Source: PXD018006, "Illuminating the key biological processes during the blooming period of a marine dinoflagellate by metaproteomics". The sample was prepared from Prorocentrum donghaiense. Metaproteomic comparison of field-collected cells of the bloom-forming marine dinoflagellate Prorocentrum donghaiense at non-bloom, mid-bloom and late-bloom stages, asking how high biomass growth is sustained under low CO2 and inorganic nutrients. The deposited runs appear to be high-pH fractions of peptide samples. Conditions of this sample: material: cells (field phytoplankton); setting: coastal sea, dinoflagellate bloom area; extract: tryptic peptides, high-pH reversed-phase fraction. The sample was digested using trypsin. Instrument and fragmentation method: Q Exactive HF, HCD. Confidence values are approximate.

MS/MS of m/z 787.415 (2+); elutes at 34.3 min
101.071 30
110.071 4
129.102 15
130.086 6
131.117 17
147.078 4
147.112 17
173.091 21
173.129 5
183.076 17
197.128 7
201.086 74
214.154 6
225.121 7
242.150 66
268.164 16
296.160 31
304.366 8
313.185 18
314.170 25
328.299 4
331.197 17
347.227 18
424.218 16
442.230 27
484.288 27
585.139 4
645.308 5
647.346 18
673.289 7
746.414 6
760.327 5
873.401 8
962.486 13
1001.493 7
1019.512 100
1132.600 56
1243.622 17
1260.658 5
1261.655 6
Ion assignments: y1 147.112, y3 347.227, y4 484.288, y5 647.346, y6 746.414, y8 962.486, y9 1019.512, y10 1132.600, y11 1260.658, b2 201.086, b3 314.170, b4 442.230, y1-H2O 129.102, y1-NH3 130.086, y9-H2O 1001.493, y11-NH3 1243.622, b2-H2O 183.076, b3-H2O 296.160, b4-H2O 424.218, a2 173.091, LQ-CO internal 214.154, LQ internal 242.150, ALQ internal 313.185, imm Q 101.071, imm H 110.071, y11 isotope 1261.655
What it could be:
1) EALQIGSEVYHSLK (99%)
Mods: none
Formula: C70H112N18O23
Bond coverage: 10 of 13
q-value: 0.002
Protein: phosphopyruvate hydratase (PCOR1329_LOCUS25893, A0ABN9S2A9)
Observed mass: 1572.815 Da
Order not fixed by the main ion series: E1-A2, S7-E8, S12-L13